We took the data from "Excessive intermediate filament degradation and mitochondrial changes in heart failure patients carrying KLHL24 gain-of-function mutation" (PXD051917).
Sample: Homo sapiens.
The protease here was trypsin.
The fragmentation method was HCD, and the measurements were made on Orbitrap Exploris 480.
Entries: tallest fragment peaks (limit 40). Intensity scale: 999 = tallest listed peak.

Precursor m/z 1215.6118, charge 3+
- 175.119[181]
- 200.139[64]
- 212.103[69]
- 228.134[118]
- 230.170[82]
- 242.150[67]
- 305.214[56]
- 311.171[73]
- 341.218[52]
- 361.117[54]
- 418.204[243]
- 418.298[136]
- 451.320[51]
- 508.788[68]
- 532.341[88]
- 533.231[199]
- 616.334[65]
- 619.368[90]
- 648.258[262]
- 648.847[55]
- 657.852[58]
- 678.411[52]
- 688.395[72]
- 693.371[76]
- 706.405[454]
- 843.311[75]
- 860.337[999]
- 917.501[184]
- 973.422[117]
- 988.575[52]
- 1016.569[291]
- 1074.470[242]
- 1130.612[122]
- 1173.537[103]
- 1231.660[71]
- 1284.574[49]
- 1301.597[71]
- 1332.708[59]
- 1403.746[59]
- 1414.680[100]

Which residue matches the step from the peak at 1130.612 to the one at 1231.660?
Gap 101.048: threonine (T), residue mass 101.048.

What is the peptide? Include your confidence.
(tmtpro)-INSSPNVNTTASGVEDLNIIQVTIPDDDNER
Certainty: 0.99

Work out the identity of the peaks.
175.119 y1, 200.139 int(LN-CO), 212.103 int(PN), 228.134 int(LN), 242.150 int(IQ), 305.214 whole tag, 311.171 int(PNV), 341.218 int(LNI), 418.204 y3, 418.298 b1, 532.341 b2, 533.231 y4, 619.368 b3, 648.258 y5, 678.411 a4, 688.395 b4-H2O, 706.405 b4, 843.311 y7-NH3, 860.337 y7, 917.501 b6, 973.422 y8, 988.575 a7, 1016.569 b7, 1074.470 y9, 1130.612 b8, 1173.537 y10, 1231.660 b9, 1284.574 y11-NH3, 1301.597 y11, 1332.708 b10, 1403.746 b11, 1414.680 y12

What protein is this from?
General transcription factor II-I (GTF2I, P78347), residues 828 to 858.

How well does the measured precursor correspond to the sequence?
Expected m/z 1215.6119; deviation -0.1 ppm.

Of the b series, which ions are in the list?
b1, b2, b3, b4, b6, b7, b8, b9, b10 and b11.

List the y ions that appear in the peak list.
y1, y3, y4, y5, y7, y8, y9, y10, y11 and y12.